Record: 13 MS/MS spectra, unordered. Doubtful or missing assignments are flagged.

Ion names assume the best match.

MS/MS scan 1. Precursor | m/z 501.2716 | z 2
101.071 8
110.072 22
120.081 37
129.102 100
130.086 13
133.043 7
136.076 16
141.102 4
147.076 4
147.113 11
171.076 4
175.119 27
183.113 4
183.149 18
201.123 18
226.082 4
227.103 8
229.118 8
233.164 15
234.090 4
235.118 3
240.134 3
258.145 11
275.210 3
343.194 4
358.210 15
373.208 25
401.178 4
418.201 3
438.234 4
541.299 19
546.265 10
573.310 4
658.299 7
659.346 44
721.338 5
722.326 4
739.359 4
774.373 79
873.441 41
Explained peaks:
y1 +R: 175.12
y3 +NE: 418.20
y4 +Q: 546.27
y5 +L: 659.35
y6 +D: 774.37
y7 +V: 873.44
b3 +KVD: 343.19
y3-NH3: 401.18
imm Q: 101.07
Best match: KVDLQNER
ID confidence: secure, 99%
Error: -1.5 ppm
Cleavages seen: 6 of 7

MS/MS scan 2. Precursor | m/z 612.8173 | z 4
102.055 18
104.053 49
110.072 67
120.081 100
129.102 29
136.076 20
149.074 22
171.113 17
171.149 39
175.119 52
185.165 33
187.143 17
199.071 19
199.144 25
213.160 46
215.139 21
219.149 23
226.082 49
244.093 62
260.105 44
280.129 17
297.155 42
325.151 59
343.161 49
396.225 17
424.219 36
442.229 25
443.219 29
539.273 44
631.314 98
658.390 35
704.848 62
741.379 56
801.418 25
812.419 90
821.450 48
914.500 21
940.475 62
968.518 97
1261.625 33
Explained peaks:
y1 +R: 175.12
y3 +MH: 443.22
y7: 741.38
y8 +A: 812.42
y9 +Q: 940.48
y10++ +H: 539.27
y12 +PS: 1261.63
y12++: 631.31
y13++ +F: 704.85
b2 +EN: 244.09
b3 +V: 343.16
b4 +V: 442.23
b2-H2O: 226.08
b3-H2O: 325.15
b4-H2O: 424.22
a1: 102.06
int. VA: 171.11
int. VV-CO: 171.15
int. LV-CO: 185.17
int. TL-CO: 187.14
int. VV: 199.14
int. LV: 213.16
int. TL: 215.14
imm M: 104.05
imm H: 110.07
imm F: 120.08
Best match: ENVVVADTLVFPSHQAGAGIMHR
ID confidence: secure, 99%
Error: +0.9 ppm
Cleavages seen: 11 of 22
Protein: Oxidoreductase (NCU08044, Q7SAJ7)
Residues: 323-345
Organism: Neurospora crassa

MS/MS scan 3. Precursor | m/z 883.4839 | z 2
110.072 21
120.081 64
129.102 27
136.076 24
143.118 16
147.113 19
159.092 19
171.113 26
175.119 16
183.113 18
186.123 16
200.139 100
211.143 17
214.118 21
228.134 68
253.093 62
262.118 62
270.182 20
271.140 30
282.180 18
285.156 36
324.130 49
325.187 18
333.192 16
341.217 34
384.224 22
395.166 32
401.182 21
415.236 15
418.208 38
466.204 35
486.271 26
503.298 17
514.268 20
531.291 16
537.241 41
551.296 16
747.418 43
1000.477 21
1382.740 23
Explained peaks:
y1 +R: 175.12
y12: 1382.74
b2 +GL: 171.11
b3 +N: 285.16
b4 +V: 384.22
y3-NH3: 418.21
a2: 143.12
imm H: 110.07
imm Y: 136.08
Best match: GLNVPALISLEHSYPR
ID confidence: favoured, 65%
Other candidates: AAAAGGPPPGSRRGPPPPR - outside chance, 10%; something else - outside chance, 25%

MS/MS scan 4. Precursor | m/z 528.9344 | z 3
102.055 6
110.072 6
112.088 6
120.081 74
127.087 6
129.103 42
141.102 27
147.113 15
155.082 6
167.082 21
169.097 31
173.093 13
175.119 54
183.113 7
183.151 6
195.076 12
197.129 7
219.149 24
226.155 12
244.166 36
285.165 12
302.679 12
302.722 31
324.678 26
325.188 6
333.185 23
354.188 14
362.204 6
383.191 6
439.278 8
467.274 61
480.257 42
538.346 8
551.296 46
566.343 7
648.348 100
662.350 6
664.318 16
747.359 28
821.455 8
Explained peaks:
y1 +R: 175.12
y3 +GT: 333.19
y4 +F: 480.26
y5 +A: 551.30
y6 +P: 648.35
y6++: 324.68
b2 +RQ: 285.17
b5 +S[Phospho]IV: 664.32
b6++ +T: 383.19
b3-H3PO4: 354.19
b4-H3PO4: 467.27
b5-H3PO4: 566.34
b6-H2O: 747.36
int. PA-CO: 141.10
int. TA-H2O: 155.08
int. PA: 169.10
int. TA: 173.09
imm R-NH3: 112.09
imm F: 120.08
Best match: RQS[Phospho]IVTATPAFGTR
ID confidence: secure, 99%
Error: -0.5 ppm
Cleavages seen: 8 of 13
Protein: Lysophospholipase nte1 (nte1, Q7S8J1)
Residues: 515-528
Organism: Neurospora crassa

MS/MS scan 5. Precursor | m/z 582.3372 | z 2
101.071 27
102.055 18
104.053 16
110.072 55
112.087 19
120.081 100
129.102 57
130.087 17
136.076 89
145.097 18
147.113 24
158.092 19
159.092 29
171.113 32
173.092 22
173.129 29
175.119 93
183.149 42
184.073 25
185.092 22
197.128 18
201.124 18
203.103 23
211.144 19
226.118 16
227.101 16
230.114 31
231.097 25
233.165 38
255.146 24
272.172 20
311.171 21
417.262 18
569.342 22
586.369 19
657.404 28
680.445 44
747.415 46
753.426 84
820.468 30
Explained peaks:
y1 +R: 175.12
y2 +P: 272.17
y5 +PSI: 569.34
y7 +PS: 753.43
b2 +IS: 201.12
y1-NH3: 158.09
y2-NH3: 255.15
a2: 173.13
imm R-NH3: 112.09
Best match: ISPLPSPSIPR
ID confidence: probable, 85%
Other candidates: something else - outside chance, 15%
Error: -9.6 ppm
Cleavages seen: 5 of 10
Protein: Calmodulin (NCU00171, Q7RXB6)
Residues: 158-168
Organism: Neurospora crassa

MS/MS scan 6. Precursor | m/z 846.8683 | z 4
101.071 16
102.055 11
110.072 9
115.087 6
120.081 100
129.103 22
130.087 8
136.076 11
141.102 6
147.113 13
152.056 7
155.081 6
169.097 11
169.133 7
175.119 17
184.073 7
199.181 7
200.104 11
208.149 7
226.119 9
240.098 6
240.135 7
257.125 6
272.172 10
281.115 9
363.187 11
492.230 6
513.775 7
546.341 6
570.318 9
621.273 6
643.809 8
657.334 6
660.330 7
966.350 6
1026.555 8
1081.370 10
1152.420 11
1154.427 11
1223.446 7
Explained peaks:
y1 +K: 147.11
y3 +SE: 363.19
y4 +E: 492.23
y5 +E: 621.27
y8 +DDD: 966.35
y9 +D: 1081.37
y10 +A: 1152.42
y11 +A: 1223.45
b4: 546.34
y1-H2O: 129.10
y1-NH3: 130.09
b9-H3PO4++: 513.78
b10-H3PO4++: 570.32
a2: 199.18
int. AQ: 200.10
int. QQ: 257.13
imm Q: 101.07
imm E: 102.06
imm F: 120.08
imm Y: 136.08
Best match: LIRYPS[Phospho]AENLESSFFAQQAADDDDEESEK
ID confidence: favoured, 80%
Other candidates: LIRYPSAENLESS[Phospho]FFAQQAADDDDEESEK - outside chance, 5%; something else - outside chance, 15%
Protein: Mannose-1-phosphate guanyltransferase (NCU05937, Q7S2E1)
Residues: 227-255
Organism: Neurospora crassa

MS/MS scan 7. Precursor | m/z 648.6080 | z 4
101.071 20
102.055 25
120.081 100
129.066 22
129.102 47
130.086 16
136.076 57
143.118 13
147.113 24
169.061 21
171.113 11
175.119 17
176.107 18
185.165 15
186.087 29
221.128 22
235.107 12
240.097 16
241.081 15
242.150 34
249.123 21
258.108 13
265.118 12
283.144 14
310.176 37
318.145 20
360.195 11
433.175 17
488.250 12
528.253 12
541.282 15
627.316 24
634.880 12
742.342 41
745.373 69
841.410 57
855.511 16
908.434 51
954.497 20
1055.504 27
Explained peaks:
y1 +K: 147.11
y11++: 634.88
y15++: 855.51
b2 +GQ: 186.09
y1-H2O: 129.10
y1-NH3: 130.09
b2-NH3: 169.06
imm Q: 101.07
imm E: 102.06
imm Y: 136.08
Best match: GQYEQYLAELKPLREELGITLK
ID confidence: uncertain, 60%
Other candidates: something else - uncertain, 40%

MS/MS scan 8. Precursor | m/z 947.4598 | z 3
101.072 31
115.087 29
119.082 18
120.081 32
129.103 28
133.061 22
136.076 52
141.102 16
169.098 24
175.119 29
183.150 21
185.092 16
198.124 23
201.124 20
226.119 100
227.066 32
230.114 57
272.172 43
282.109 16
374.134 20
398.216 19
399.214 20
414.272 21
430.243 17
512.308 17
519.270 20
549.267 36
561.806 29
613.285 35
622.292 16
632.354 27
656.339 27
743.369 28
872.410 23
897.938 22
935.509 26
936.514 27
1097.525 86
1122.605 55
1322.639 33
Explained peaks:
y1 +R: 175.12
y2 +P: 272.17
y4 +SA: 430.24
y6 +PE: 656.34
y7 +S: 743.37
y8 +E: 872.41
y10 +PQ: 1097.53
y10++: 549.27
y11++ +Q: 613.29
y12 +P: 1322.64
b5-H3PO4: 519.27
b6-H3PO4: 632.35
b11-H2O++: 622.29
imm Q: 101.07
Best match: [Gln->pyro-Glu]-QRAPT[Phospho]ITIDTTAVSPQPQESPESAPR
ID confidence: uncertain, 50%
Other candidates: [Gln->pyro-Glu]-QRAPTITIDTTAVS[Phospho]PQPQESPESAPR - outside chance, 20%; [Gln->pyro-Glu]-QRAPTIT[Phospho]IDTTAVSPQPQESPESAPR - outside chance, 10%; something else - outside chance, 20%

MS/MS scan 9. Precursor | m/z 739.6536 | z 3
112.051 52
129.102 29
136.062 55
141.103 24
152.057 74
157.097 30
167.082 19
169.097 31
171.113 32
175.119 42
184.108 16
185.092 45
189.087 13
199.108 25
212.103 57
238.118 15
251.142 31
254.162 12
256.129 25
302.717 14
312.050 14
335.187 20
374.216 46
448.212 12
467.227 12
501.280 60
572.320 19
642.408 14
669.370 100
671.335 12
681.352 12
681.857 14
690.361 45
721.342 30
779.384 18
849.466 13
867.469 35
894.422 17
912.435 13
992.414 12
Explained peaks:
y1 +R: 175.12
y5: 501.28
y5++: 251.14
y6 +A: 572.32
y7 +P: 669.37
y7++: 335.19
y9 +PT: 867.47
b2 +TS: 189.09
y9-H2O: 849.47
Best match: TSS[Phospho]PLSKTDS[Phospho]DAPTPAPAASR
ID confidence: outside chance, 25%
Other candidates: TSS[Phospho]PLS[Phospho]KTDSDAPTPAPAASR - outside chance, 25%; TSS[Phospho]PLSKT[Phospho]DSDAPTPAPAASR - outside chance, 10%; TSSPLS[Phospho]KTDS[Phospho]DAPTPAPAASR - outside chance, 10%; something else - outside chance, 30%

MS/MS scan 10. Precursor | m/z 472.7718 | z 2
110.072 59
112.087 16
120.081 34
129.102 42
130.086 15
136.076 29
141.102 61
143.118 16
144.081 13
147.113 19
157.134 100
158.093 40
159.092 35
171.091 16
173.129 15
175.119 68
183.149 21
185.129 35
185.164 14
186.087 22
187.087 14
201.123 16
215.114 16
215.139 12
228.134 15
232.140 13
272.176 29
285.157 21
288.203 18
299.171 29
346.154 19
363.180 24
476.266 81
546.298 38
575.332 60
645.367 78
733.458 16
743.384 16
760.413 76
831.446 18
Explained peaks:
y1 +R: 175.12
y2 +G: 232.14
y3 +M: 363.18
y4 +I: 476.27
y5 +V: 575.33
y7 +NA: 760.41
b2 +AL: 185.13
b3 +N: 299.17
y1-NH3: 158.09
y2-NH3: 215.11
y3-NH3: 346.15
y7-NH3: 743.38
a2: 157.13
int. NA: 186.09
int. LN: 228.13
int. NAV: 285.16
imm R-NH3: 112.09
Best match: ALNAVIMGR
ID confidence: secure, 99%
Error: +1.8 ppm
Cleavages seen: 7 of 8
Protein: Dihydrofolate reductase (NCU16651, U9W889)
Residues: 56-64
Organism: Neurospora crassa

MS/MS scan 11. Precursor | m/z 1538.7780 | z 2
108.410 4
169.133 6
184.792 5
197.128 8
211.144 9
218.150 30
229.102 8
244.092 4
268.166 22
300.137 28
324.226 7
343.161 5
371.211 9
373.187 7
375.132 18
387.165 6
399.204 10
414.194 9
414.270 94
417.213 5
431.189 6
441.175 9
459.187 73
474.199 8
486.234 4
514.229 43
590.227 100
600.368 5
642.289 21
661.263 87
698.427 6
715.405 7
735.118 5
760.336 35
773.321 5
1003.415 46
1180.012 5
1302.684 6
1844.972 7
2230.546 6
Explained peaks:
y2 +AK: 218.15
y4 +PV: 414.27
y6 +SV: 600.37
y7 +D: 715.41
b4: 459.19
b5 +M: 590.23
b6 +A: 661.26
b7 +V: 760.34
b9 +NE: 1003.42
b4-H2O: 441.18
a4: 431.19
int. VP-CO: 169.13
int. VP: 197.13
int. PL: 211.14
int. PM: 229.10
int. NE: 244.09
int. PVA: 268.17
int. PMA: 300.14
int. PLI: 324.23
int. VNE: 343.16
int. NEM: 375.13
int. PMAV: 399.20
int. AVNE: 414.19
int. VNEM: 474.20
int. PMAVNE: 642.29
Best match: [Gln->pyro-Glu]-QYSPMAVNEMVPLIFAGVNGFLDSVPVAK
ID confidence: probable, 90%
Error: -1.1 ppm
Cleavages seen: 9 of 28
Protein: ATP synthase subunit alpha, mitochondrial (atp-1, P37211)
Residues: 473-501
Organism: Neurospora crassa

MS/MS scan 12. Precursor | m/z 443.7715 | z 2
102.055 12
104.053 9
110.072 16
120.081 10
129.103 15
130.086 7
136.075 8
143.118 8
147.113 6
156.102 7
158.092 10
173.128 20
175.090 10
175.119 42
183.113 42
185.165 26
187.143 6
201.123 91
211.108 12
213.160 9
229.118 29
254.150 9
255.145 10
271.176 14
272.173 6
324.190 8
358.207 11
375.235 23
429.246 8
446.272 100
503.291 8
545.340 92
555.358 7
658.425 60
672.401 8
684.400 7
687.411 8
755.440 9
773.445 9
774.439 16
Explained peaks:
y1 +R: 175.12
y3 +SL: 375.24
y4 +A: 446.27
y5 +V: 545.34
y6 +I: 658.43
b2 +EV: 229.12
y1-NH3: 158.09
y2-NH3: 271.18
y3-NH3: 358.21
y4-NH3: 429.25
b2-H2O: 211.11
b3-H2O: 324.19
a1: 102.06
a2: 201.12
int. VI-CO: 185.17
int. VI: 213.16
Best match: EVIVASLR
ID confidence: secure, 99%
Error: +0.1 ppm
Cleavages seen: 5 of 7
Protein: Pentafunctional AROM polypeptide (aro-1, Q8X071)
Residues: 1487-1494
Organism: Neurospora crassa

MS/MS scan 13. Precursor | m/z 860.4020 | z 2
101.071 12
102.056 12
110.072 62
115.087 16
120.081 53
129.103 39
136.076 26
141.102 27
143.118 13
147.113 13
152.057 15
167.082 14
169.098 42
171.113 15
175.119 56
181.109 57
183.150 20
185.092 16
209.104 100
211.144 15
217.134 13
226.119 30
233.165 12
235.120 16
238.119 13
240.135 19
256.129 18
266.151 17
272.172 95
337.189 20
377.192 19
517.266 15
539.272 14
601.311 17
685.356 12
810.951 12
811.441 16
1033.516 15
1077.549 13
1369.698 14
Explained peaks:
y1 +R: 175.12
y2 +P: 272.17
b2 +HA: 209.10
b4 +PA: 377.19
y10-H3PO4: 1077.55
y10-H3PO4++: 539.27
a2: 181.11
int. AP-CO: 141.10
int. AP: 169.10
int. PH: 235.12
int. APA: 240.14
int. PAP: 266.15
int. APAP: 337.19
imm H: 110.07
Best match: HAPAPAPHLSSNTS[Phospho]PR
ID confidence: uncertain, 55%
Other candidates: HAPAPAPHLS[Phospho]SNTSPR - outside chance, 25%; HAPAPAPHLSS[Phospho]NTSPR - outside chance, 10%; something else - outside chance, 10%
Protein: Bromodomain protein-3 (bdp-3, V5IPQ4)
Residues: 768-783
Organism: Neurospora crassa

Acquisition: In terms of species, the sample is from Neurospora crassa. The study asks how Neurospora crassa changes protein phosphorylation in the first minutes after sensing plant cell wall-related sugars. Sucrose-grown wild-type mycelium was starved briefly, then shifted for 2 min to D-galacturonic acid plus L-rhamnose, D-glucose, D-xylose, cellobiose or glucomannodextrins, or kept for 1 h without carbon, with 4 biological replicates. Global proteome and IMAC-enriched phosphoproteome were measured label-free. Protease for the digest: trypsin. The experiment used Q Exactive as its mass spectrometer.